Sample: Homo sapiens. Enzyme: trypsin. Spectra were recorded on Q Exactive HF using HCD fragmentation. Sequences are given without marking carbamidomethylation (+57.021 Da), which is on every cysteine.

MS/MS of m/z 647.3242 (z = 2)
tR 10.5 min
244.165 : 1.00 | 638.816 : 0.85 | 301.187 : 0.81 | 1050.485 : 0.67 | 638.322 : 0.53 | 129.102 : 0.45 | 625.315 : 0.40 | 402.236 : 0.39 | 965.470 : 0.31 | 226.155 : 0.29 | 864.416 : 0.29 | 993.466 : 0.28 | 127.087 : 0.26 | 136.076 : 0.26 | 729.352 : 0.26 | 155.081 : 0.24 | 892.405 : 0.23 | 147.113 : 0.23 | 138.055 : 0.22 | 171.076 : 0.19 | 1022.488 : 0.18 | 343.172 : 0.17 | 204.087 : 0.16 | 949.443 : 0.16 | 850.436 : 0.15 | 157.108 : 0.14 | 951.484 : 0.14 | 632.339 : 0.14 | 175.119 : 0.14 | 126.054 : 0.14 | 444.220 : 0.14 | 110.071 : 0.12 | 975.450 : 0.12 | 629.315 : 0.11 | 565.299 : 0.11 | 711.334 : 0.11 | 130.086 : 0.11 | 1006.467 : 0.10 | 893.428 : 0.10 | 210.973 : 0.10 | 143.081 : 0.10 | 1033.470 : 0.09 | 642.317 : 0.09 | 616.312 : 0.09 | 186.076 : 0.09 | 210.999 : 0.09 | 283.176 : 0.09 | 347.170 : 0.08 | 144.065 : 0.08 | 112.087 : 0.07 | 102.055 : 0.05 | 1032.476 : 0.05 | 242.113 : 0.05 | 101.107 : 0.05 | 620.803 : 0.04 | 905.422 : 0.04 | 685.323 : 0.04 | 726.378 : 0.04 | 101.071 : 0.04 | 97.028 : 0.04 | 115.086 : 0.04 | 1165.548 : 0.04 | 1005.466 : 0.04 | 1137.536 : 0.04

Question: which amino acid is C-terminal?
It is lysine (K).

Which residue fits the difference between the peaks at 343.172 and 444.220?
Between the peaks lies a gap of 101.048, matching threonine (T), for which the residue mass is 101.048.

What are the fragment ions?
- 101.107: Imm-K
- 102.055: Imm-E
- 112.087: Imm-R-NH3
- 127.087: int. GP-CO
- 129.102: y1-H2O
- 130.086: y1-NH3
- 136.076: Imm-Y
- 147.113: y1
- 155.081: int. GP
- 226.155: y2-H2O
- 244.165: y2
- 283.176: y3-H2O
- 301.187: y3
- 343.172: b3
- 402.236: y4
- 444.220: b4
- 565.299: y5
- 638.322: prec-H2O^2+
- 638.816: prec-NH3^2+
- 642.317: b6
- 711.334: b7-H2O
- 729.352: b7
- 850.436: y8
- 864.416: a8
- 892.405: b8
- 951.484: y9
- 965.470: a9
- 975.450: b9-H2O
- 993.466: b9
- 1022.488: a10
- 1032.476: b10-H2O
- 1033.470: b10-NH3
- 1050.485: b10
- 1137.536: y11

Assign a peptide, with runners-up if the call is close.
  RGETPTSYTGPK (prob. 99%)